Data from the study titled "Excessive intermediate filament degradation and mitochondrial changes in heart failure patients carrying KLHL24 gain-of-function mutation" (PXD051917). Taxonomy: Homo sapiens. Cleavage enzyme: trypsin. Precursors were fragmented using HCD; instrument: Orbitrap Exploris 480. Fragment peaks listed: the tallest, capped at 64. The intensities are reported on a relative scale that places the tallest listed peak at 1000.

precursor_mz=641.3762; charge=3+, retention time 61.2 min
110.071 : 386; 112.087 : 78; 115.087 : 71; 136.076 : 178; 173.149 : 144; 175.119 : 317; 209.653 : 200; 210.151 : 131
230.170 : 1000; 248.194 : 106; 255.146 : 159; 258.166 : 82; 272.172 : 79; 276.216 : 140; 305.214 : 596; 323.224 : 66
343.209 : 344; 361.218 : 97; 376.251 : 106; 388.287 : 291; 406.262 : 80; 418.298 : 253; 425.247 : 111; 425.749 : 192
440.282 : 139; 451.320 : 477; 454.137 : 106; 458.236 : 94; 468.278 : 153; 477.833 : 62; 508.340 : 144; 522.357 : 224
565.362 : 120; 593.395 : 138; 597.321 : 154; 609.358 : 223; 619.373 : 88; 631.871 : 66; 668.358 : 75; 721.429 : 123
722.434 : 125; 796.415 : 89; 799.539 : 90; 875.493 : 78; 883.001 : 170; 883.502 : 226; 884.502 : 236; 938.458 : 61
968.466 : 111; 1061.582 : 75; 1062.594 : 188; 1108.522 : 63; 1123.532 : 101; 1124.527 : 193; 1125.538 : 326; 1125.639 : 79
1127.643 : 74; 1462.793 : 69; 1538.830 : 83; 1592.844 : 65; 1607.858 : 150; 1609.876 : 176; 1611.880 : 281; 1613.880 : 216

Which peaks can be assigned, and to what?
y1 +K(+304.21) at 451.320, y2 +A at 522.357, y3^2+ +K(+304.21) at 477.833, b1 +(+304.21)-Y at 468.278, b2 +E at 597.321, b3 +A at 668.358, b4 +Q at 796.415, b6 +GD at 968.466, y6-NH3^2+ at 619.373, a1 at 440.282, imm Y at 136.076, cleaved tag at 305.214

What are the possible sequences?
(+304.21)-YEAQGDK(+304.21)AK(+304.21) (0.99)

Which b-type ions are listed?
b1, b2, b3, b4 and b6.

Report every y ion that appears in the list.
y1, y2 and y3.

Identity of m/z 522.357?
Ion: y2. m/z: 522.357. Corresponds to the last 2 residues (AK), charge 1+.